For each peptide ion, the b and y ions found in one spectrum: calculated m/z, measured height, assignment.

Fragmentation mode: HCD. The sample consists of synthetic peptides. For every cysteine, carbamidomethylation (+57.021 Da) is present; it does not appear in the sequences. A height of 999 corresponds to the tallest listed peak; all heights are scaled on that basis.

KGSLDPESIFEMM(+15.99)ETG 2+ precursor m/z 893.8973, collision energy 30
177.087	240	y2
186.124	40	b2
273.156	40	b3
306.130	110	y3
386.240	120	b4
453.165	230	y4
464.243	40	b9 2+
501.267	999	b5
537.777	200	b10 2+
584.205	160	y5
602.298	490	b11 2+
667.818	150	b12 2+
713.248	40	y6
727.362	250	b7
741.336	120	b13 2+
805.857	60	b14 2+
814.394	190	b8
856.381	70	b15 2+
860.316	60	y7
927.478	849	b9
1074.547	490	b10
1203.589	719	b11
1286.528	40	y11
1334.630	330	b12
1481.665	70	b13

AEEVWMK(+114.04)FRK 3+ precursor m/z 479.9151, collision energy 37
147.113	220	y1
201.087	430	b2
303.214	130	y2
330.130	90	b3
346.714	30	y4 2+
412.234	120	y5 2+
429.198	30	b4
450.282	410	y3
505.274	320	y6 2+
554.808	100	y7 2+
619.329	60	y8 2+
692.420	679	y4
823.461	999	y5
1009.540	649	y6
1108.608	50	y7

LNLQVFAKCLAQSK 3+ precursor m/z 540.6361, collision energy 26
147.113	20	y1
228.134	330	b2
234.145	40	y2
341.218	90	b3
353.681	10	y6 2+
362.203	20	y3
417.729	40	y7 2+
433.241	50	y4
453.247	40	y8 2+
469.277	10	b4
526.781	190	y9 2+
546.325	20	y5
568.345	10	b5
576.316	360	y10 2+
640.345	320	y11 2+
696.887	999	y12 2+
706.355	70	y6
753.909	669	y13 2+
834.450	40	y7
905.487	50	y8
1052.556	60	y9

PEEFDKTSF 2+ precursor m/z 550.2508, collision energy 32
166.086	589	y1
227.103	999	b2
253.118	460	y2
354.166	60	y3
356.145	529	b3
372.682	30	y6 2+
424.195	80	b7 2+
467.711	160	b8 2+
482.261	210	y4
503.214	130	b4
597.288	240	y5
618.241	340	b5
744.356	270	y6
746.336	150	b6
847.383	90	b7
873.399	460	y7
934.415	50	b8
1002.441	390	y8

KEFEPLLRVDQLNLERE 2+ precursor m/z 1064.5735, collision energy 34
258.145	60	b2
304.162	280	y2
405.213	70	b3
433.204	50	y3
534.256	120	b4
546.288	50	y4
614.340	10	b10 2+
636.339	20	y10 2+
660.331	50	y5
678.370	30	b11 2+
692.881	30	y11 2+
734.912	20	b12 2+
744.393	30	b6
773.415	50	y6
791.933	70	b13 2+
797.949	999	y13 2+
848.475	50	b14 2+
857.477	30	b7
862.471	40	y14 2+
901.474	689	y7
912.996	40	b15 2+
936.005	460	y15 2+
991.047	170	b16 2+
1013.578	50	b8
1016.501	80	y8
1112.646	20	b9
1115.569	100	y9
1227.673	390	b10
1355.732	20	b11

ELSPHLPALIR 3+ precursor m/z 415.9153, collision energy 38
175.119	290	y1
243.134	10	b2
285.192	40	y5 2+
288.203	170	y2
401.287	220	y3
410.264	40	y7 2+
458.790	10	y8 2+
472.324	220	y4
569.377	999	y5
682.461	260	y6
819.520	90	y7

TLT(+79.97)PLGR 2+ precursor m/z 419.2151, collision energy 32
175.119	90	y1
215.139	160	b2
221.642	190	y4 2+
232.140	90	y2
345.224	150	y3
368.691	10	y6 2+
396.153	50	b3
442.277	999	y4
606.290	10	b5
623.291	20	y5

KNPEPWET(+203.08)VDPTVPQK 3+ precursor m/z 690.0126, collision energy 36
147.113	50	y1
243.145	80	b2
275.171	50	y2
335.200	30	y6 2+
340.198	10	b3
372.224	999	y3
469.241	130	b4
471.293	50	y4
566.293	30	b5
669.393	360	y6
752.373	40	b6
784.420	80	y7
881.415	40	b7
883.488	30	y8

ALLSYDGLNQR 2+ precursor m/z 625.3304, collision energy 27
175.119	40	y1
185.128	509	b2
298.213	160	b3
303.178	40	y2
385.245	70	b4
417.220	140	y3
433.212	90	y7 2+
476.728	30	y8 2+
530.305	60	y4
533.270	150	y9 2+
548.308	10	b5
587.326	320	y5
589.812	10	y10 2+
663.335	10	b6
702.353	460	y6
865.416	450	y7
952.448	999	y8
1065.532	440	y9

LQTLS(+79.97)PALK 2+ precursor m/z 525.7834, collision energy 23
147.113	60	y1
242.150	589	b2
260.197	10	y2
343.198	90	b3
428.287	100	y4
469.241	120	y8 2+
595.285	80	y5
708.369	120	y6
809.417	999	y7

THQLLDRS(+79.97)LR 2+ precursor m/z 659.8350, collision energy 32
175.119	360	y1
239.114	999	b2
288.203	340	y2
367.172	500	b3
455.201	50	y3
480.257	220	b4
593.341	170	b5
609.311	70	y9 2+
708.367	420	b6
726.329	60	y5
839.414	70	y6
864.469	80	b7
952.498	120	y7
1080.556	100	y8

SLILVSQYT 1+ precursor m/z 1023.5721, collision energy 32
120.066	20	y1
201.123	270	b2
283.129	70	y2
314.207	999	b3
411.187	10	y3
427.292	420	b4
498.219	10	y4
526.360	100	b5
613.392	30	b6
904.514	20	b8

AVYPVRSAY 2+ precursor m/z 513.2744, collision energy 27
171.113	180	b2
182.081	50	y1
334.176	50	b3
346.690	340	y6 2+
428.222	519	y7 2+
496.251	30	y4
595.320	90	y5
692.373	999	y6
844.468	20	b8
855.436	420	y7